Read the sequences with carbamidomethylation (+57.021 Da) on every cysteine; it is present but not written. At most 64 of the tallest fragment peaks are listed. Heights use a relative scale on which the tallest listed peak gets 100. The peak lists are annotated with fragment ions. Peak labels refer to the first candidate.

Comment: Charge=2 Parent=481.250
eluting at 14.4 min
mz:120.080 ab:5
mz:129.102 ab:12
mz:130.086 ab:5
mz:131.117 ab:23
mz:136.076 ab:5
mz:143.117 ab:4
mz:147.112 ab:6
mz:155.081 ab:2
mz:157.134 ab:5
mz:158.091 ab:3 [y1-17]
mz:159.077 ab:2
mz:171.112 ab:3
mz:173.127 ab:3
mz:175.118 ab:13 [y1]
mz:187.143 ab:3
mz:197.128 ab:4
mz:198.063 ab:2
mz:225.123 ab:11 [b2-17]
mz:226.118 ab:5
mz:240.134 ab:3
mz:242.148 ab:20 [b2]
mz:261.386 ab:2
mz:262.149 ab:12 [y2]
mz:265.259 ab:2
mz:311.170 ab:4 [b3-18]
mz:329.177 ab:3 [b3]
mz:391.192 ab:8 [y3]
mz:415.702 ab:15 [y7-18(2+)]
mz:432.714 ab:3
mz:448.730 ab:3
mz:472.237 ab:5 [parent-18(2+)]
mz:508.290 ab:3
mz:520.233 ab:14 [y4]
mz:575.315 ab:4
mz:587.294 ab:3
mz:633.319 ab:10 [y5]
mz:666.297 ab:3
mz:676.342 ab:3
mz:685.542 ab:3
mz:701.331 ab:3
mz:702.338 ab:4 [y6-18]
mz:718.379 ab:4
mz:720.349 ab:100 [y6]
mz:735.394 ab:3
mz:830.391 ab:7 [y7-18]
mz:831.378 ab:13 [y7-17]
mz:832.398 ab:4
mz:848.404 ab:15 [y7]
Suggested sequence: IQSIEESR, secure
Mods: none
Calculated monoisotopic mass: 960.4876 Da
Cleavages seen: 7 of 7
Organism: Caenorhabditis elegans
Precursor neutral mass: 960.485 Da

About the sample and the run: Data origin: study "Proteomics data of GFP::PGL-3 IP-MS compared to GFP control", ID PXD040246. This sample is of Caenorhabditis elegans origin. Enzymatic digestion was performed using trypsin. Acquired on Orbitrap Exploris 480 with HCD.